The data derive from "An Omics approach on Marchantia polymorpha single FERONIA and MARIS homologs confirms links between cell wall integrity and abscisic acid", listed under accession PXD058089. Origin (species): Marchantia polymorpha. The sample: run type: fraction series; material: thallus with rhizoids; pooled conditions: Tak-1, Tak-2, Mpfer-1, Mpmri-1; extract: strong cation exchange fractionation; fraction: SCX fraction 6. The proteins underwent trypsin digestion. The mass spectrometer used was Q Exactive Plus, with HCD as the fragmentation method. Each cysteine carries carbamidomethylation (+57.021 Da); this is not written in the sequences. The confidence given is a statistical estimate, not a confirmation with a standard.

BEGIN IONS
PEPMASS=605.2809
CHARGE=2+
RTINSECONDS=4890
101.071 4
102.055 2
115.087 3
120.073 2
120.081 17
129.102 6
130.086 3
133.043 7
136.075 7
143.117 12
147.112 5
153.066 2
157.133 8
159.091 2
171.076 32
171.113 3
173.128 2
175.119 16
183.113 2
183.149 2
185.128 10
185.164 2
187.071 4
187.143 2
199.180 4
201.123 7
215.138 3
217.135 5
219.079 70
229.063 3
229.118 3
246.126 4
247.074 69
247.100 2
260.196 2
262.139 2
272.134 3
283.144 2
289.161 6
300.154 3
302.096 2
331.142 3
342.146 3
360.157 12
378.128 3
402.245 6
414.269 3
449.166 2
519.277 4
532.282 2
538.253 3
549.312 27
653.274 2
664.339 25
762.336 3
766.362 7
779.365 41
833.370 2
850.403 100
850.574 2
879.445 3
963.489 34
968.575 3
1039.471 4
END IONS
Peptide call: DMIADDFLNR
Match confidence: very high
Chemical formula: C51H80N14O18S
Monoisotopic mass: 1208.5496 Da
Mass error: -1.9 ppm
Matched intensity: 73%
Backbone bonds with an ion: 8 of 9
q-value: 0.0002
Neutral mass: 1208.547 Da
Residues the ladder does not order: D1-M2
Identified fragments: y1 175.119, y2 289.161, y3 402.245, y4 549.312, y5 664.339, y6 779.365, y7 850.403, y8 963.489, b2 247.074, b3 360.157, y2-NH3 272.134, y4-NH3 532.282, y6-NH3 762.336, y7-NH3 833.370, b2-H2O 229.063, b3-H2O 342.146, a2 219.079, internal IA-CO 157.133, internal IA 185.128, internal AD 187.071, internal IAD 300.154, internal ADD 302.096, internal DDF 378.128, internal ADDF 449.166, Imm-F 120.081